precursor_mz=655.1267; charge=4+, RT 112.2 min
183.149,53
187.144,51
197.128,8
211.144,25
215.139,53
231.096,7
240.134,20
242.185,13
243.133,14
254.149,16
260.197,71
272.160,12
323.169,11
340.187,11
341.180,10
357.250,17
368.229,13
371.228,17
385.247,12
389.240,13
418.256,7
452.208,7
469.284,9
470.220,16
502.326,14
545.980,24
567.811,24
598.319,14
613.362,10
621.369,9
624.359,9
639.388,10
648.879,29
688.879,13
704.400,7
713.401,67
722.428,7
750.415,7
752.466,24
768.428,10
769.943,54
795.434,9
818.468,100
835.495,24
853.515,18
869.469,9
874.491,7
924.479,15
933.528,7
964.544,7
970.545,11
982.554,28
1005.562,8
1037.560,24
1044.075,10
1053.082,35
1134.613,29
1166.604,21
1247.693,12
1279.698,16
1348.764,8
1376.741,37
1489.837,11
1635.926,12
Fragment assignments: 183.149 [internal PL-CO], 187.144 [a2], 197.128 [b2-H2O], 211.144 [internal PL], 215.139 [b2], 231.096 [internal TE], 240.134 [internal PAA], 242.185 [y2-H2O], 243.133 [internal LE], 254.149 [b3-H2O], 260.197 [y2], 272.160 [b3], 340.187 [internal EPL], 341.180 [internal PAAT], 357.250 [a4], 368.229 [internal KPAA], 371.228 [y3-H2O], 385.247 [b4], 389.240 [y3], 418.256 [b9-H2O²⁺], 502.326 [y4], 545.980 [y14³⁺], 613.362 [y10²⁺], 648.879 [y11²⁺], 704.400 [y12-H2O²⁺], 713.401 [y12²⁺], 752.466 [b8], 769.943 [y13²⁺], 818.468 [y14²⁺], 835.495 [b9-H2O], 853.515 [b9], 964.544 [b10-H2O], 970.545 [y8], 982.554 [b10], 1044.075 [y19-H2O²⁺], 1053.082 [y19²⁺], 1635.926 [y14]
Assignment: LTGIKPAATEPLEAVRPELEIELK (almost certain, 99%)
Elemental formula: C118H201N29O37
Calculated mass: 2616.4738 Da
Source protein: Periplasmic chaperone PpiD (ppiD, Q1LM65)
Location: 370-393
Residues whose order the peaks leave open: L1-T2, P6-A8, V15-R16, P17-E20, L23-K24

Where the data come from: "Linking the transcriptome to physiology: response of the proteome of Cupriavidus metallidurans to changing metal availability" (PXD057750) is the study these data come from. In terms of species, the sample is from Cupriavidus metallidurans CH34. Sample conditions: medium: Tris-buffered mineral salt medium with sodium gluconate. Proteins were proteolysed with trypsin. MS2 spectra: HCD, acquired on Orbitrap Exploris 480.